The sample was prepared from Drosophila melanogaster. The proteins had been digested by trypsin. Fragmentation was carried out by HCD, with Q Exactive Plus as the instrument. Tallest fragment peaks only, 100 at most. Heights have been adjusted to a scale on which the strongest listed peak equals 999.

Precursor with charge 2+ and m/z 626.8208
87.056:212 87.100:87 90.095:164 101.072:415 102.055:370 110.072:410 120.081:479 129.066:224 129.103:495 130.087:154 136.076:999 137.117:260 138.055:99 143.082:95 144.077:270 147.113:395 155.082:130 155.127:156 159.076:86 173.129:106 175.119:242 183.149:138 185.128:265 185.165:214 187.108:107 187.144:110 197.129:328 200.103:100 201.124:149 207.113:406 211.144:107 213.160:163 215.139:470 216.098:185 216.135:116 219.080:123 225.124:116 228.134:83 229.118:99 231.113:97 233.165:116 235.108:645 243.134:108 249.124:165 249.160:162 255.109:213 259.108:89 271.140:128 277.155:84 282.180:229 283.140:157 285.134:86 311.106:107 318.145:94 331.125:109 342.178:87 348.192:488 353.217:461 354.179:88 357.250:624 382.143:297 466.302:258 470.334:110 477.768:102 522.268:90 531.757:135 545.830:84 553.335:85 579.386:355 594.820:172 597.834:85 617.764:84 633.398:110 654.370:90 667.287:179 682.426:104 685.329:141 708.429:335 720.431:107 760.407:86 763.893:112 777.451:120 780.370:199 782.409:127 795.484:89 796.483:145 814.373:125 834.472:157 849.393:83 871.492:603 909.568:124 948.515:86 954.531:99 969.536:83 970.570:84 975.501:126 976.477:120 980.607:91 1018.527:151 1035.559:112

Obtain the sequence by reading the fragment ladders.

For the precursor at m/z 626.8208 in charge state 2+, the neutral mass is 1251.627 Da.

With water plus a proton (19.018) as the starting point, the y ladder from the C-terminus reads:
y1 185.128: +166.110 = R(+10.01)
y2 282.180: +97.052 = P
y3 353.217: +71.037 = A
y4 466.302: +113.085 = L/I
y5 579.386: +113.084 = L/I
y6 708.429: +129.043 = E
y7 871.492: +163.063 = Y
y8 1018.527: +147.035 = M(+15.99)
From the final y ion to the whole peptide (MH+): 234.11 = tentatively A + Y, or F + S, or H + P, order unknown

b fragments, read from the N-terminus, starting with one proton (1.007):
b2 235.108: +234.101 = tentatively A + Y, or F + S, or H + P, order unknown
b3 382.143: +147.035 = M(+15.99)

Combined: (234.101 Da)M[Oxidation]YELLAPR[Label:13C(6)15N(4)]. These steps give only the mass of each gap. L = Leu or Ile.

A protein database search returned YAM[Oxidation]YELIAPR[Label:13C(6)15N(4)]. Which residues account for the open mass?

Gap 234.101 -> YA (234.100)
Peptide mass: 1251.620 Da (calculated).

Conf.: confident, 99%
Interpreted peaks:
185.128  y1
282.180  y2
353.217  y3
466.302  y4
579.386  y5
708.429  y6
871.492  y7
1018.527  y8
235.108  b2
382.143  b3
954.531  y8-CH4SO
318.145  b3-CH4SO
207.113  a2
594.820  prec-CH4SO^2+
102.055  imm E
136.076  imm Y